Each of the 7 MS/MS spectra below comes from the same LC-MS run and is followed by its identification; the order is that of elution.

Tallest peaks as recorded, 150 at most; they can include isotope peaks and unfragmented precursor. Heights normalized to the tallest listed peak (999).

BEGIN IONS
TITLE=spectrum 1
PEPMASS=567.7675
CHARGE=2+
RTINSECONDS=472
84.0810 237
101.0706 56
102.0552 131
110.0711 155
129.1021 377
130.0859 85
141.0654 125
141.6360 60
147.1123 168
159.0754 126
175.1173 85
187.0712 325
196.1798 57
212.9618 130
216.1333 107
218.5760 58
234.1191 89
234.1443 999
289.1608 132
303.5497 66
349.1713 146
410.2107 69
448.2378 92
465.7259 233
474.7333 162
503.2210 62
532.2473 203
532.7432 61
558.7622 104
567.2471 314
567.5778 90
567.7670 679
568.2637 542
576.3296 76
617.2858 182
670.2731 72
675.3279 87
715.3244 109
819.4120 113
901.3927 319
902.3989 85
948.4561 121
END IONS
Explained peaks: Imm-K-NH3 84.0810; Imm-E 102.0552; y1-H2O 129.1021; y1-NH3 130.0859; y1 147.1123; a2 159.0754; b2 187.0712; y2-H2O 216.1333; y2 234.1443; y3 349.1713; y7++ 410.2107; y4 448.2378; y8-H2O++ 465.7259; y8++ 474.7333; y9++ 532.2473; p-H2O++ 558.7622; p++ 567.7670; p++ isotope 568.2637; y5 576.3296; b6-NH3 670.2731; y7 819.4120; b8 901.3927; b8 isotope 902.3989; y8 948.4561
ID: ADENEKVDSK
Probability correct: 99%
Precursor mass error: +0.4 ppm | Backbone bonds with an ion: 8 of 9 | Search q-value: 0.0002

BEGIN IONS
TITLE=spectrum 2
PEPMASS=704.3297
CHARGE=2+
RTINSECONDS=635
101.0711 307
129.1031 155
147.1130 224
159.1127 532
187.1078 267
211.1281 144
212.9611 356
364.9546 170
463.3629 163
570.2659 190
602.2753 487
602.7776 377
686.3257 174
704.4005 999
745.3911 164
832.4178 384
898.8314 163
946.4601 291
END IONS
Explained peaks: Imm-Q 101.0711; y1-H2O 129.1031; y1 147.1130; a2 159.1127; b2 187.1078; y10-H2O++ 602.2753; y10-H2O++ isotope 602.7776; y6 745.3911; y7 832.4178; y8 946.4601
ID: SVQM[+15.9949]NSDQQNIK
Probability correct: 90%
Precursor mass error: -0.8 ppm | Backbone bonds with an ion: 5 of 11 | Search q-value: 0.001

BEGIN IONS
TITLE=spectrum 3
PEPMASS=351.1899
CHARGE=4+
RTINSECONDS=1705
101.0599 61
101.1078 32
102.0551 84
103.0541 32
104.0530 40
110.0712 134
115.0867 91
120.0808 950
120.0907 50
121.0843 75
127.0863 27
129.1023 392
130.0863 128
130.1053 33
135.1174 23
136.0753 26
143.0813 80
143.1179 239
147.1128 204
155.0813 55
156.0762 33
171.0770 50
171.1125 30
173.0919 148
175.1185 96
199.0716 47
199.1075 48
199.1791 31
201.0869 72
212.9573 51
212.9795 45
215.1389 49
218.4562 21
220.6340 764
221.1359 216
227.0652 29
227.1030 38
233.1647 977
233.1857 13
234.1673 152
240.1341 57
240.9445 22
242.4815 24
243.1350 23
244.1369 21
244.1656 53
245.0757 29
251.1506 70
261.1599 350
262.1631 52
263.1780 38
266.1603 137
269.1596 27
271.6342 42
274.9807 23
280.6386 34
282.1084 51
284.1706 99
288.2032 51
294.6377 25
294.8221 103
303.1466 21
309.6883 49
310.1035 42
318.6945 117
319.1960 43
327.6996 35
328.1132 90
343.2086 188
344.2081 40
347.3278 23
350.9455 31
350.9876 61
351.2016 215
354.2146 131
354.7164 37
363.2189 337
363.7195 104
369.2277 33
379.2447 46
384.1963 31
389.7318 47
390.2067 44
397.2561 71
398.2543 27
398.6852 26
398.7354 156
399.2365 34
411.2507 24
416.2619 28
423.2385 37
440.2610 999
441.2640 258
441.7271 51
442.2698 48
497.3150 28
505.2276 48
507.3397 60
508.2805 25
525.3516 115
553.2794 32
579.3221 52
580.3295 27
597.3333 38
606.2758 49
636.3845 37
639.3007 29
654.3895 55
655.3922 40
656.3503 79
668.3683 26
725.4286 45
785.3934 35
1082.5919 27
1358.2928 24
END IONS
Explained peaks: Imm-K 101.1078; Imm-E 102.0551; Imm-H 110.0712; AA-CO internal 115.0867; Imm-F 120.0808; Imm-F isotope 121.0843; y1-H2O 129.1023; y1-NH3 130.0863; y1-H2O isotope 130.1053; AA internal 143.0813; y1 147.1128; TA-H2O internal 155.0813; TA internal 173.0919; AE internal 201.0869; IE-CO internal 215.1389; ED-H2O internal 227.0652; a2 233.1647; a2 isotope 234.1673; y6+++ 242.4815; IE internal 243.1350; ED internal 245.0757; LH internal 251.1506; b2 261.1599; b2 isotope 262.1631; y4++ 263.1780; y7+++ 266.1603; y2 284.1706; y5-H2O++ 318.6945; y5-H2O++ isotope 319.1960; y5++ 327.6996; y6-H2O++ 354.2146; y6-H2O++ isotope 354.7164; y6++ 363.2189; y6++ isotope 363.7195; y3-H2O 379.2447; y7-H2O++ 389.7318; b3 390.2067; y3 397.2561; y7++ 398.7354; y7++ isotope 399.2365; y8-H2O++ 440.2610; b4 505.2276; y4-H2O 507.3397; y4 525.3516; b5 606.2758; y5-H2O 636.3845; y5 654.3895; y5 isotope 655.3922; y6 725.4286
ID: FIEDTAAEKLHK
Probability correct: 99%
Precursor mass error: +0.4 ppm | Backbone bonds with an ion: 10 of 11 | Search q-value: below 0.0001

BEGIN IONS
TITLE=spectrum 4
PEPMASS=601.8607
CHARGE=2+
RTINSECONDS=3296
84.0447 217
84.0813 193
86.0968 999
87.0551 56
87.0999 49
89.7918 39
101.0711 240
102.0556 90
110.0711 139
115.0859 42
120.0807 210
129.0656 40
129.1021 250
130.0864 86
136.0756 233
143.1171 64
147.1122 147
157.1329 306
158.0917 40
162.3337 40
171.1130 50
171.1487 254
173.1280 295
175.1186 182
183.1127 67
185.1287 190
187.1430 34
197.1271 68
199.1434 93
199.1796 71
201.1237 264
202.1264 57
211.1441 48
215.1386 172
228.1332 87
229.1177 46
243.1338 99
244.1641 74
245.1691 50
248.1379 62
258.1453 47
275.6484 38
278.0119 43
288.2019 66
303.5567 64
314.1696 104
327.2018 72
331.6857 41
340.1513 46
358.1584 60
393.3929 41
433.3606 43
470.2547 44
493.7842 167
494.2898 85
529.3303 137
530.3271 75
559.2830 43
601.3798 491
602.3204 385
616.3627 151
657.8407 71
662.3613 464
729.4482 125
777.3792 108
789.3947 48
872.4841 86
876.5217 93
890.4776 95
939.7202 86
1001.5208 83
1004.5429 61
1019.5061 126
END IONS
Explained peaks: Imm-Q-NH3 84.0447; Imm-K-NH3 84.0813; Imm-L/I 86.0968; Imm-L/I isotope 87.0999; Imm-Q 101.0711; Imm-F 120.0807; y1-H2O 129.1021; y1-NH3 130.0864; y1 147.1122; a2 171.1487; b2 199.1434; b3 327.2018; y9-H2O++ 493.7842; y9-H2O++ isotope 494.2898; y5 529.3303; y6 616.3627; y7 729.4482; b8 872.4841; y8 876.5217
ID: VVQFLSPTALK
Probability correct: 99%
Precursor mass error: -0.2 ppm | Backbone bonds with an ion: 7 of 10 | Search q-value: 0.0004

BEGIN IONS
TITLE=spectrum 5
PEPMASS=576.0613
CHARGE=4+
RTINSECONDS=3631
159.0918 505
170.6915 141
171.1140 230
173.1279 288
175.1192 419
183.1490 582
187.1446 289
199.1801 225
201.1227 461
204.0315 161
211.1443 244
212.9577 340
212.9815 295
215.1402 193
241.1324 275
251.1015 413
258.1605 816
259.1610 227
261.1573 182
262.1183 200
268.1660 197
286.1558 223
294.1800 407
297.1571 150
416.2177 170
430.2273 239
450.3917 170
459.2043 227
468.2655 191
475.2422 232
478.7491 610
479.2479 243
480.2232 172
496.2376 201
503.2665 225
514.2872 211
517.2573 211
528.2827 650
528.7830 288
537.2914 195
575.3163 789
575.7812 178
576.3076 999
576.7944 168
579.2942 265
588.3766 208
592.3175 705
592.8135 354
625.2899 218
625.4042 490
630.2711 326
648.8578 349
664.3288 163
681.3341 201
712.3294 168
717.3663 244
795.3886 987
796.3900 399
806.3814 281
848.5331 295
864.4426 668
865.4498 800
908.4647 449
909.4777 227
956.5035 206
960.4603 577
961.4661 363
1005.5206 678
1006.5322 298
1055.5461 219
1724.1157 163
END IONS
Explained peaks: PIG internal 268.1660; y2 294.1800; b9++ 478.7491; b9++ isotope 479.2479; y4 496.2376; y9++ 503.2665; b10++ 528.2827; b10++ isotope 528.7830; b11++ 592.3175; b11++ isotope 592.8135; y5 625.2899; b12++ 648.8578; y7 795.3886; y7 isotope 796.3900; y8 908.4647; b9 956.5035; y9 1005.5206; y9 isotope 1006.5322; b10 1055.5461
ID: SKLSHNAAFVQLPIGLESDFK
Probability correct: 90%
Precursor mass error: -0.2 ppm | Backbone bonds with an ion: 9 of 20 | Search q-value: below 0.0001

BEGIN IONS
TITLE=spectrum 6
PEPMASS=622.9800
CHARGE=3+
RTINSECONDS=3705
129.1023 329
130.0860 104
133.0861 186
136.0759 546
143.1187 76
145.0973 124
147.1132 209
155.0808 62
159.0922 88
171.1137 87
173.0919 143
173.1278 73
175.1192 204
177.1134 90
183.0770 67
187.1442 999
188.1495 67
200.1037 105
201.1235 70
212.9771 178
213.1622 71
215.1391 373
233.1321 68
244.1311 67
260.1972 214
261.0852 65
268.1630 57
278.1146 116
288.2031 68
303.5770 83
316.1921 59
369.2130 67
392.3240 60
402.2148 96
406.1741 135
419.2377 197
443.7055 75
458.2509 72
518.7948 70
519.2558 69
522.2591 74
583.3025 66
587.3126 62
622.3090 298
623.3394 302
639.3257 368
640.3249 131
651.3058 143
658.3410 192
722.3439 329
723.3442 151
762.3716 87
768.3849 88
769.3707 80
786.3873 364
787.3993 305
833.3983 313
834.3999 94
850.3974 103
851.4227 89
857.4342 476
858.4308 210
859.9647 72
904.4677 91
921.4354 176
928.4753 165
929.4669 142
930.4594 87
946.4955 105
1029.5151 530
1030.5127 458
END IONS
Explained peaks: y1-H2O 129.1023; y1-NH3 130.0860; Imm-Y 136.0759; y1 147.1132; y2 260.1972; b2-NH3 261.0852; b2 278.1146; b3 406.1741; b4 519.2558; y4 522.2591; y5 651.3058; y6-CH4SO 658.3410; y6 722.3439; y6 isotope 723.3442; b6 762.3716; y7 850.3974; y8 921.4354; b8-NH3 929.4669; b8 946.4955
ID: YNQLKDAIAQAEM[+15.9949]DLK
Probability correct: 99%
Precursor mass error: -0.6 ppm | Backbone bonds with an ion: 11 of 15 | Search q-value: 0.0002
Another precursor seems to contribute: TITAAFGYPFR [z=2] - y1 175.1192; b2 215.1391; y3 419.2377; y5 639.3257; y7 857.4342; y9 1029.5151

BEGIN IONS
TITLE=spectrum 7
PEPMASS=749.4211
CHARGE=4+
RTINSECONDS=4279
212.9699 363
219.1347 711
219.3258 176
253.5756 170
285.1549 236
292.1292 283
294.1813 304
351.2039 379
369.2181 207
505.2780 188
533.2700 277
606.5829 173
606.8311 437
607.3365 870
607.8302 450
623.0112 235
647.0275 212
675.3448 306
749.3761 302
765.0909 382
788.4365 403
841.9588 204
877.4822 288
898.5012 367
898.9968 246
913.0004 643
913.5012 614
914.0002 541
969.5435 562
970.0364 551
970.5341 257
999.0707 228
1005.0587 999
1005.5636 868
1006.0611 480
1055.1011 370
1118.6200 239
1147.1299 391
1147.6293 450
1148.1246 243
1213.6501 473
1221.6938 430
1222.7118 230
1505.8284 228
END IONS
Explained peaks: y2 219.1347; VQG internal 285.1549; YQ internal 292.1292; a5 505.2780; b5 533.2700; b7 675.3448; b23+++ 765.0909; b8 788.4365; b17++ 877.4822; b18++ 913.0004; b18++ isotope 913.5012; b18++ 2nd isotope 914.0002; b19++ 969.5435; b19++ isotope 970.0364; b19++ 2nd isotope 970.5341; b20++ 1005.0587; b20++ isotope 1005.5636; b20++ 2nd isotope 1006.0611; b22++ 1118.6200; b23++ 1147.1299; b23++ isotope 1147.6293; b23++ 2nd isotope 1148.1246
ID: AAYQVAALPKGGRVEIEAIAVQGPLTTASL
Probability correct: 90%
Precursor mass error: +0.1 ppm | Backbone bonds with an ion: 10 of 29 | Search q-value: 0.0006

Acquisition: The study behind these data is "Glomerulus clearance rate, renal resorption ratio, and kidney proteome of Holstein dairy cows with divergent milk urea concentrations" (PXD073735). The biological source of the sample is Bos taurus. Enzyme: trypsin. The peptides were measured on Q Exactive HF.